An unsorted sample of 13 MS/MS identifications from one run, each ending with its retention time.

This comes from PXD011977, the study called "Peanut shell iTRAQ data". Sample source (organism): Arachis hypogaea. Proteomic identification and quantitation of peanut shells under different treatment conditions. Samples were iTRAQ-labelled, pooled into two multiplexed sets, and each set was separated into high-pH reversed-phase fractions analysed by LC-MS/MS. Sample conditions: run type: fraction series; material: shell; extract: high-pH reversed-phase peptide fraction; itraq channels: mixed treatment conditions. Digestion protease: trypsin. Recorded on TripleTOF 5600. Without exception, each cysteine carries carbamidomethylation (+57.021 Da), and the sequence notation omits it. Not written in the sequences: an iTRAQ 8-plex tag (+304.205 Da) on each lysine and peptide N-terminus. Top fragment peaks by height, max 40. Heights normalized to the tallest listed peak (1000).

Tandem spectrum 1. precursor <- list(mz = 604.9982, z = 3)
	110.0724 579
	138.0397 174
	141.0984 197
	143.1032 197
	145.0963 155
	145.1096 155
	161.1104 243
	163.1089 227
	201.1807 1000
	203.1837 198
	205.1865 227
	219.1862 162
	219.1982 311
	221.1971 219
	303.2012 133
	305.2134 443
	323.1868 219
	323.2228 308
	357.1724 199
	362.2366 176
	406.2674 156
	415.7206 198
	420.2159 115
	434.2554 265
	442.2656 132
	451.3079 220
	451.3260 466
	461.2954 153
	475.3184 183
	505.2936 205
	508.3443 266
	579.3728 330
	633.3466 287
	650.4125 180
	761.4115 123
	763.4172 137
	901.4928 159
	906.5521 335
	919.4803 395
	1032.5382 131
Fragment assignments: 305.2134: intact tag, 406.2674: a1, 434.2554: b1, 451.3260: y1, 505.2936: b2, 508.3443: y2, 579.3728: y3, 633.3466: b3, 650.4125: y4, 761.4115: b4, 901.4928: b6-18, 919.4803: b6, 1032.5382: b7
Candidate sequences: {"EAQQSALMAAGK": 0.99}
RT: 12.2 min

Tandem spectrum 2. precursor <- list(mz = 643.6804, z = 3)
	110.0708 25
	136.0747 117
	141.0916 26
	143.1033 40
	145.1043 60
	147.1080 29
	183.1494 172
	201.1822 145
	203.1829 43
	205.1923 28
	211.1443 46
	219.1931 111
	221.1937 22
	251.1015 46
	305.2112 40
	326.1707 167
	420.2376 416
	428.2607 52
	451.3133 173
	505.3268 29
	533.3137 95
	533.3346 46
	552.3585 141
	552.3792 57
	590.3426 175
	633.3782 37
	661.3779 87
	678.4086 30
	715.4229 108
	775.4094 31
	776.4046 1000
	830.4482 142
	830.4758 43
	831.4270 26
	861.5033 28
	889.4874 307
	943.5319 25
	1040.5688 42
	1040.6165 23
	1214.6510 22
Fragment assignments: 136.0747: immonium Y, 183.1494: internal-LP-28, 211.1443: internal-LP, 305.2112: intact tag, 326.1707: internal-DLP, 420.2376: b1, 451.3133: y1, 505.3268: a2, 533.3137: b2, 552.3585: y2, 590.3426: b3, 633.3782: a4, 661.3779: b4, 715.4229: y3, 776.4046: b5, 830.4482: y4, 861.5033: a6, 889.4874: b6, 943.5319: y5, 1214.6510: b9
Candidate sequences: {"DLGADLPIDYTK": 0.99}
RT: 29.0 min

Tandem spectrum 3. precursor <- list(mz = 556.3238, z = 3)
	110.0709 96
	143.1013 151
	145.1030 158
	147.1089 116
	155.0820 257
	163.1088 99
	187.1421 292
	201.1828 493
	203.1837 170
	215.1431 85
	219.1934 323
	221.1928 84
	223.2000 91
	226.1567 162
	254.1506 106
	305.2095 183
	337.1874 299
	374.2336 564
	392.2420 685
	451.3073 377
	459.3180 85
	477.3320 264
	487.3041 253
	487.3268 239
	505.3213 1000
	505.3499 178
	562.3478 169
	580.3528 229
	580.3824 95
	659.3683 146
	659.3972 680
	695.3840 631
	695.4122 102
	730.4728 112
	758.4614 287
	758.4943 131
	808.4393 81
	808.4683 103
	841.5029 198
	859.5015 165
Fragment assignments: 155.0820: internal-PG, 226.1567: y1^2, 254.1506: internal-PGV, 305.2095: intact tag, 392.2420: b1, 451.3073: y1, 477.3320: a2, 487.3268: b2-18, 505.3213: b2, 562.3478: y2-18, 580.3528: y2, 659.3972: b4, 695.3840: y3, 730.4728: a5, 758.4614: b5, 808.4683: y4, 841.5029: b6-18, 859.5015: b6
Candidate sequences: {"SLPGVTIDEK": 0.99}
RT: 18.4 min

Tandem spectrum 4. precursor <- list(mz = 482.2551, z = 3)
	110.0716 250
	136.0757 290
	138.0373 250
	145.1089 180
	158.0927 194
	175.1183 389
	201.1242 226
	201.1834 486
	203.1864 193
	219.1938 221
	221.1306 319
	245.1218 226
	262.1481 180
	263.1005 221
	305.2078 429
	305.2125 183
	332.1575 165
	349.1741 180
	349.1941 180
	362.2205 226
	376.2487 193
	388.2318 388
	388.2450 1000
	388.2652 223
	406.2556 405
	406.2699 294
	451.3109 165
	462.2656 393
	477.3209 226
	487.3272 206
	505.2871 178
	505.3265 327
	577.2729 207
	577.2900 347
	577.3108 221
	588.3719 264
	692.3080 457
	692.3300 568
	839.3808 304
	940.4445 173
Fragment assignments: 158.0927: y1-17, 175.1183: y1, 245.1218: y2-17, 262.1481: y2, 305.2125: intact tag, 332.1575: y3-17, 349.1741: y3, 406.2556: b1, 462.2656: y4, 477.3209: a2, 487.3272: b2-18, 505.3265: b2, 577.2900: y5, 588.3719: b3-18, 692.3300: y6, 839.3808: y7, 940.4445: y8
Candidate sequences: {"TVTFDDLSSR": 0.99}
RT: 18.9 min

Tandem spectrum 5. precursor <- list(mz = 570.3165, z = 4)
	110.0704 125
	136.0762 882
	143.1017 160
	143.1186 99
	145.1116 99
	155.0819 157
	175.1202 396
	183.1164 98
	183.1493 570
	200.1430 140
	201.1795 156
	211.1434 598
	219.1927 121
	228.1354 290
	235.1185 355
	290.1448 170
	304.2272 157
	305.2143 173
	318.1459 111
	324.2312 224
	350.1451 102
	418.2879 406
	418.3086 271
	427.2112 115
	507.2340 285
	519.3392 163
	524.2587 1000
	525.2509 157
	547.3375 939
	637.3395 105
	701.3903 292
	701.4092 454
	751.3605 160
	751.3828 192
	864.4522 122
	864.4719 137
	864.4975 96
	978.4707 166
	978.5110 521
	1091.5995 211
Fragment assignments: 110.0704: immonium H, 136.0762: immonium Y, 155.0819: internal-PG, 175.1202: y1, 183.1493: internal-PL-28, 200.1430: internal-IN-28, 211.1434: internal-PL, 228.1354: internal-IN, 235.1185: internal-PH, 290.1448: y2, 305.2143: intact tag, 318.1459: internal-PGY, 324.2312: internal-PLI, 350.1451: internal-PHD, 418.2879: b1, 427.2112: y3, 507.2340: y4-17, 519.3392: a2, 524.2587: y4, 547.3375: b2, 637.3395: y5, 701.4092: b4, 751.3828: y6, 864.4719: b5, 978.5110: y9, 1091.5995: y10
Candidate sequences: {"LEPGYPLIIGGINIPHDR": 0.99}
RT: 39.4 min

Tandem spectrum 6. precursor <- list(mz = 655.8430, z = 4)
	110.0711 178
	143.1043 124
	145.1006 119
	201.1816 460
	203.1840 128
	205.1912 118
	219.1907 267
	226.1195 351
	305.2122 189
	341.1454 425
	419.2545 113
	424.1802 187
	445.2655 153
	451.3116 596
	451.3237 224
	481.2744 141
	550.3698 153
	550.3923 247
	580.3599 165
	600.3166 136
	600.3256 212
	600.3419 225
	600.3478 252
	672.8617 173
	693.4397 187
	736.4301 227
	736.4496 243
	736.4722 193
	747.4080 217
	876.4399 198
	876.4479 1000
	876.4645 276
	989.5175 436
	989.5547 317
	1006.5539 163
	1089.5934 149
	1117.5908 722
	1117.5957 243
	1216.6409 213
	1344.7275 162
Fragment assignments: 110.0711: immonium H, 305.2122: intact tag, 341.1454: internal-PQD, 445.2655: b2-18, 451.3237: y1, 550.3923: y2, 600.3256: b8-17^2, 600.3419: b3, 672.8617: b9^2, 736.4496: y4, 747.4080: b4, 876.4479: b5, 989.5175: b6, 1089.5934: a7, 1117.5957: b7, 1216.6409: b8, 1344.7275: b9
Candidate sequences: {"GTHFEIQVQPQDTVADVK": 0.99}
RT: 21.4 min

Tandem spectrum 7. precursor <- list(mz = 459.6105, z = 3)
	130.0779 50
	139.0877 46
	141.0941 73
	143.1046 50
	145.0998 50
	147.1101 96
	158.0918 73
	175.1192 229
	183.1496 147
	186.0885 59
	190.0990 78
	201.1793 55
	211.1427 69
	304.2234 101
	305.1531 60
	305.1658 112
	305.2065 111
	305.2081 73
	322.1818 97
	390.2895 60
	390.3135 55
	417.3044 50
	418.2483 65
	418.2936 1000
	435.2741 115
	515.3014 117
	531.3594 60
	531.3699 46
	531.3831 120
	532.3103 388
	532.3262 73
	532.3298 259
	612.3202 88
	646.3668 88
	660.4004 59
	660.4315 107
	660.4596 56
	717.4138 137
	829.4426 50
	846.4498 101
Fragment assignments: 158.0918: y1-17, 175.1192: y1, 183.1496: internal-PL-28, 186.0885: internal-AN, 211.1427: internal-PL, 305.1658: y2-17, 305.2081: intact tag, 322.1818: y2, 418.2483: y3-17, 418.2936: b1, 435.2741: y3, 515.3014: y4-17, 531.3831: b2, 532.3262: y4, 646.3668: y5, 660.4315: b3, 717.4138: y6, 846.4498: y7
Candidate sequences: {"LIEANPLFR": 0.99}
RT: 36.4 min

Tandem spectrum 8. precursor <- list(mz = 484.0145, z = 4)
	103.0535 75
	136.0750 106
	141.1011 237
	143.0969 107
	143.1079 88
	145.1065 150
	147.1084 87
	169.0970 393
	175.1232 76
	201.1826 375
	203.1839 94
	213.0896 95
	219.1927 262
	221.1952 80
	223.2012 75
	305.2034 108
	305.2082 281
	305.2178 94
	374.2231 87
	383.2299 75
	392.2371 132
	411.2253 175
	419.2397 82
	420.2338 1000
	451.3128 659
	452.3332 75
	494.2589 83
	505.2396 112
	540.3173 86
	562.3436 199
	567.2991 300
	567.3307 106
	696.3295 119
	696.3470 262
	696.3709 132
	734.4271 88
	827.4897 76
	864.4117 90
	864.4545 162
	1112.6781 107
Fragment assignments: 305.2082: intact tag, 392.2371: a1, 411.2253: internal-EPAI, 420.2338: b1, 451.3128: y1, 562.3436: y2-17, 567.2991: b2, 696.3470: b3, 827.4897: y4, 864.4545: b5
Candidate sequences: {"DFEPAIETFQK": 0.99}
RT: 28.7 min

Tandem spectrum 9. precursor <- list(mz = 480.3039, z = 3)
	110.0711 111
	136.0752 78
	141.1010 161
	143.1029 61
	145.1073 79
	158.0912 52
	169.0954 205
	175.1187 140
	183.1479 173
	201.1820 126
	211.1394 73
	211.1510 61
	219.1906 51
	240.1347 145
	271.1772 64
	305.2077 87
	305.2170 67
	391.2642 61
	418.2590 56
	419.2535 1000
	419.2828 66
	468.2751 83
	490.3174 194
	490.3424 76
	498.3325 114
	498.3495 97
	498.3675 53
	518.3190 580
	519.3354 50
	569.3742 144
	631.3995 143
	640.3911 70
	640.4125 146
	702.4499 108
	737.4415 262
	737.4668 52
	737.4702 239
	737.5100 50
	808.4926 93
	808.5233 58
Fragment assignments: 141.1010: internal-AP-28, 158.0912: y1-17, 169.0954: internal-AP, 175.1187: y1, 183.1479: internal-PI-28, 211.1394: internal-PI, 240.1347: internal-APA, 271.1772: y2-17, 305.2077: intact tag, 391.2642: a1, 419.2535: b1, 490.3174: a2, 498.3325: y4, 518.3190: b2, 569.3742: y5, 631.3995: b3, 640.4125: y6, 702.4499: b4, 737.4668: y7, 808.4926: y8
Candidate sequences: {"NVLAPAAPILR": 0.99}
RT: 24.4 min

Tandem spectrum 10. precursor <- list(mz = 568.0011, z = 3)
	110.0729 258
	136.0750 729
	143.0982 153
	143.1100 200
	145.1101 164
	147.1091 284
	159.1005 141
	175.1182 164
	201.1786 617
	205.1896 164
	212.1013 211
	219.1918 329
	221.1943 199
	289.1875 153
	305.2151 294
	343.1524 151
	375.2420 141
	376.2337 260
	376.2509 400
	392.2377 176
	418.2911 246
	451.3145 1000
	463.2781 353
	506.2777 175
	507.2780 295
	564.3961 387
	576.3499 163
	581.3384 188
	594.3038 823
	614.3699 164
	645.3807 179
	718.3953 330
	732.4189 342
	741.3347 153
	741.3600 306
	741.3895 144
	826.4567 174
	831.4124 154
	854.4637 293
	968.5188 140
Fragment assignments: 392.2377: b1, 451.3145: y1, 463.2781: b2, 564.3961: y2, 576.3499: b3, 645.3807: b4-18, 732.4189: b5-18, 968.5188: b7
Candidate sequences: {"SAISSFAAVIK": 0.99}
RT: 32.7 min

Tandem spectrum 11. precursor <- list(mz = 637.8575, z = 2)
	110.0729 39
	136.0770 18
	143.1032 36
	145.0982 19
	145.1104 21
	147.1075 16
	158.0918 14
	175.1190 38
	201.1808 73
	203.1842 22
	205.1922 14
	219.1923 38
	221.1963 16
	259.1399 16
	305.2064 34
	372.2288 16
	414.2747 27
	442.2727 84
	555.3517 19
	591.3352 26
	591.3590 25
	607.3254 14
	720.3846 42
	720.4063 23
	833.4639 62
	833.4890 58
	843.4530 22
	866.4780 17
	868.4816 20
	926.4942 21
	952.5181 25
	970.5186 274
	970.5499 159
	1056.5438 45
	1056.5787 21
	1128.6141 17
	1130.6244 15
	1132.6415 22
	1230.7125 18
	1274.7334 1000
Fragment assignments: 110.0729: immonium H, 158.0918: y1-17, 175.1190: y1, 259.1399: y2-17, 305.2064: intact tag, 372.2288: y3-17, 414.2747: a1, 442.2727: b1, 555.3517: b2, 591.3352: y5, 720.3846: y6, 833.4639: y7, 868.4816: b5-18, 1274.7334: p
Candidate sequences: {"HIETTLTR": 0.99}
RT: 7.2 min

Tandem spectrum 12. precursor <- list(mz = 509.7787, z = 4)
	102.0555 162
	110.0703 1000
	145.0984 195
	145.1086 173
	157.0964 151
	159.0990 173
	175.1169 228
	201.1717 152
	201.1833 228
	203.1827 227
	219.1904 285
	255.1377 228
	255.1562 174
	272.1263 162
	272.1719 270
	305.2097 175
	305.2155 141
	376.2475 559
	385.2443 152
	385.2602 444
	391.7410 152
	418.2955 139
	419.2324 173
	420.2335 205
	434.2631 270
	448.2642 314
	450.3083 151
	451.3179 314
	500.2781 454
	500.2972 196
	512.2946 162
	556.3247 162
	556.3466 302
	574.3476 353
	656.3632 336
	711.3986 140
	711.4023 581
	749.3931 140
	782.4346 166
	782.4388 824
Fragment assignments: 102.0555: immonium E, 110.0703: immonium H, 157.0964: internal-GV, 175.1169: y1, 255.1377: y2-17, 272.1263: internal-GVD, 272.1719: y2, 305.2097: intact tag, 376.2475: b1, 385.2602: y3, 448.2642: b6^2, 500.2781: y4, 556.3466: b3-18, 574.3476: b3, 656.3632: y6, 711.4023: b4, 782.4388: b5
Candidate sequences: {"APTHAILNEEGVDLPR": 0.99}
RT: 19.5 min

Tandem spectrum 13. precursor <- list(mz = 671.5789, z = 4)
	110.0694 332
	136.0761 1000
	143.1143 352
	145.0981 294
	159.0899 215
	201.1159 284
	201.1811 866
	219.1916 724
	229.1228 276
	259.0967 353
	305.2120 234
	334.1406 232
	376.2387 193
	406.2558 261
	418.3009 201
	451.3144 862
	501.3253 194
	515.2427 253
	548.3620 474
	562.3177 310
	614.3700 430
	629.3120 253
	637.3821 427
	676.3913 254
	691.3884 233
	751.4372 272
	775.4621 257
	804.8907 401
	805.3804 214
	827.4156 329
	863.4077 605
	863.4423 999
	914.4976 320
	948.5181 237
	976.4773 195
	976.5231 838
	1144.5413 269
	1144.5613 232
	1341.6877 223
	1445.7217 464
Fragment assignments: 110.0694: immonium H, 136.0761: immonium Y, 305.2120: intact tag, 406.2558: b1, 451.3144: y1, 501.3253: b2-18, 548.3620: a3, 614.3700: y2, 629.3120: y7^2, 691.3884: b4, 751.4372: y3, 804.8907: y10^2, 805.3804: y10^2 isotope, 863.4423: b6, 914.4976: y4, 948.5181: a7, 976.5231: b7, 1144.5613: y6, 1341.6877: y8-17, 1445.7217: y9
Candidate sequences: {"TLGDDGLVYSTIDDYHYK": 0.99}
RT: 31.6 min